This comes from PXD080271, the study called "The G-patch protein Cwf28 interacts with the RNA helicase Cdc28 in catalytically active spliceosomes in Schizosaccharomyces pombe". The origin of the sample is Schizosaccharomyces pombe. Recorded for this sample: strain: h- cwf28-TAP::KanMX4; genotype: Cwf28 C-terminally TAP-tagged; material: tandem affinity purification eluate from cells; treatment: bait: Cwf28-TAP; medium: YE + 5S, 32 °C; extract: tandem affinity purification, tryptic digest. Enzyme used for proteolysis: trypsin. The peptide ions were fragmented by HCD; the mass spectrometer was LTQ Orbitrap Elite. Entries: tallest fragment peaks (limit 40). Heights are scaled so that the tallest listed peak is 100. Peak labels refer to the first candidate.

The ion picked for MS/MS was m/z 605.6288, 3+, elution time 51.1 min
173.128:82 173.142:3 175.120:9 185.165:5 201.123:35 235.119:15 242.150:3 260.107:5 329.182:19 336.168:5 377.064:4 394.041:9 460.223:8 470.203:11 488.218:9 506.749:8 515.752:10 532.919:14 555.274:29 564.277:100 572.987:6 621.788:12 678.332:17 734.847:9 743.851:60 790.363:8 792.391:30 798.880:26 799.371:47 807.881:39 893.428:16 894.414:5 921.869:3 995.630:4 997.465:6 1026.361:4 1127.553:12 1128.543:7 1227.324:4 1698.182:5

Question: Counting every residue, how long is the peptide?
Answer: The peptide has 15 residues.

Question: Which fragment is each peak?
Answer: 564.277 is y9^2 | 173.128 is a2 | 743.851 is y12^2 | 799.371 is y13-17^2 | 807.881 is y13^2 | 201.123 is b2 | 792.391 is y6 | 555.274 is y9-18^2 | 798.880 is y13-18^2 | 329.182 is b3 | 678.332 is y11^2 | 893.428 is y7 | 235.119 is internal PH | 1127.553 is y9 | 621.788 is y10^2 | 515.752 is y8^2 | 488.218 is internal QMID | 175.120 is y1 | 734.847 is y12-18^2 | 506.749 is y8-18^2 | 460.223 is b4 | 260.107 is internal QM | 336.168 is internal PHT | 242.150 is internal LQ

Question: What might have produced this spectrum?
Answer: SLQMIDPHTPEYIDR, 0.99

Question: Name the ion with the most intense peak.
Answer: m/z 564.277 is y9^2: the last 9 residues (PHTPEYIDR), charge 2+.

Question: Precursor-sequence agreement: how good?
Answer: The m/z should be 605.6296 in theory, so the error is -1.3 ppm.

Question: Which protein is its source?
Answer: Eukaryotic translation initiation factor 3 subunit C (nip1, O14164), residues 465 to 479.

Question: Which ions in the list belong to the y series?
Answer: y1, y6, y7, y8, y9, y10, y11, y12 and y13.